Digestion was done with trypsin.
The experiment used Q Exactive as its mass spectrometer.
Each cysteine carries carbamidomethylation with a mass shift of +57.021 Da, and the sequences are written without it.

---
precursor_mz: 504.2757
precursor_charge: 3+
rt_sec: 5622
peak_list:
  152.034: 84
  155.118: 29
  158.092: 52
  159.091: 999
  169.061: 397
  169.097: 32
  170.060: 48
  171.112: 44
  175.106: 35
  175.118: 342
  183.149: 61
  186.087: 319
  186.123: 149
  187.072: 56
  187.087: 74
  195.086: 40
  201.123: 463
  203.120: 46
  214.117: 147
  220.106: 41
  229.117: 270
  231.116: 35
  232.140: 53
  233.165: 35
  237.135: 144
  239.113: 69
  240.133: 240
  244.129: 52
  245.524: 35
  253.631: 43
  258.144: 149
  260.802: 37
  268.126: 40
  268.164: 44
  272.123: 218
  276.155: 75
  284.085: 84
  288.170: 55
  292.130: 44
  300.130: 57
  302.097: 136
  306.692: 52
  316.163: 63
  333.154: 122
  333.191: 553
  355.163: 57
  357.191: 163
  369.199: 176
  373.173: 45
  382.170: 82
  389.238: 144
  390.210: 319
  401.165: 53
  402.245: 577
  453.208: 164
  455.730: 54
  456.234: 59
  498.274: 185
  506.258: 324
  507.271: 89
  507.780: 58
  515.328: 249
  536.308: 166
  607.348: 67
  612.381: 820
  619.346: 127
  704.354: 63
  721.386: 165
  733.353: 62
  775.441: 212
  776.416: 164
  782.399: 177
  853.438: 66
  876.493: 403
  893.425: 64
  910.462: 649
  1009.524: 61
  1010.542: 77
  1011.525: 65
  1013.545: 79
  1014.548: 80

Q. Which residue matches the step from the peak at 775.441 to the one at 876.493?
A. The difference is 101.052, which corresponds to threonine (T), residue mass 101.048.

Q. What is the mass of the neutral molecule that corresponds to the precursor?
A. 1509.805 Da = 3 × (m/z − 1.00728).

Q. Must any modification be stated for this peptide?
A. No, none.

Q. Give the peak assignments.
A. y1 175.12; y2 232.14; y4 402.25; y5 515.33; y6 612.38; y6²⁺ 306.69; y7 775.44; y8 876.49; y9 1013.55; y9²⁺ 507.27; b2 186.09; b3 300.13; b2-NH3 169.06; b4-NH3 382.17; a2 158.09; int PLG 268.16; y9 iso1 1014.55

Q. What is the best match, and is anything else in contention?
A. GQNVVHTYPLGIGR - 0.99
Another precursor seems to contribute: VEGDVVGAYLHGHR, charge 3, m/z 503.59; its peaks: b2 229.12; y3 369.20; b4 401.17; y4 506.26; y6 782.40; y7 853.44; y8 910.46; y9 1009.52